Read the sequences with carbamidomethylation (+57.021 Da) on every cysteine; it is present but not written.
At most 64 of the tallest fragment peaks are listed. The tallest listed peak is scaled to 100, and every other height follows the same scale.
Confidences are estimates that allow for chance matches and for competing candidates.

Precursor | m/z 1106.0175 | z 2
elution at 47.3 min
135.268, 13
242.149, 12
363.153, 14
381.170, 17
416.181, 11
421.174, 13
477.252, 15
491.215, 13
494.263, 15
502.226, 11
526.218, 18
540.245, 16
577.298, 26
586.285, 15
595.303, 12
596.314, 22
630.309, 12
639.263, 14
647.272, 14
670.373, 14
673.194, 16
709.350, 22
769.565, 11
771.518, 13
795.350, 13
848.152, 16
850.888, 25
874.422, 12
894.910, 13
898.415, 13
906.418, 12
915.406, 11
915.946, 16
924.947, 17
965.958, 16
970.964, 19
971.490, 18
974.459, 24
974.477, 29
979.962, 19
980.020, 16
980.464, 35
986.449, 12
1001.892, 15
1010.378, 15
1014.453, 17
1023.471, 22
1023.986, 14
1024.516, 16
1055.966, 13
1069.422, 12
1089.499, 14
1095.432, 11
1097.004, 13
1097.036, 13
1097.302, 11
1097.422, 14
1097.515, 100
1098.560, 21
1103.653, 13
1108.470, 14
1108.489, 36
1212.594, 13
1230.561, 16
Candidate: LQEEM[Oxidation]LQREEAENTLQSF
Reliability: 0.60
Other candidates: none
Annotated peaks:
1097.515: parent-NH3++
980.464: b16++ iso1
577.298: y5-H2O
850.888: b14-NH3++
1023.471: b17++
709.350: y6
979.962: b16++
970.964: b16-H2O++
381.170: y3
1014.453: b17-H2O++
915.946: b15++
494.263: y4
647.272: b5
1097.004: parent-H2O++
242.149: b2
595.303: y5

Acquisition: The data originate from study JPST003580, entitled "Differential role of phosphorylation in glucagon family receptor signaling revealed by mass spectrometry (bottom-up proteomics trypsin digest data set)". The sample comes from Homo sapiens. Conditions of this sample: strain: FreeStyle 293-F; material: cells; treatment: vehicle (DMSO); time: 10 min. Proteins were proteolysed with trypsin.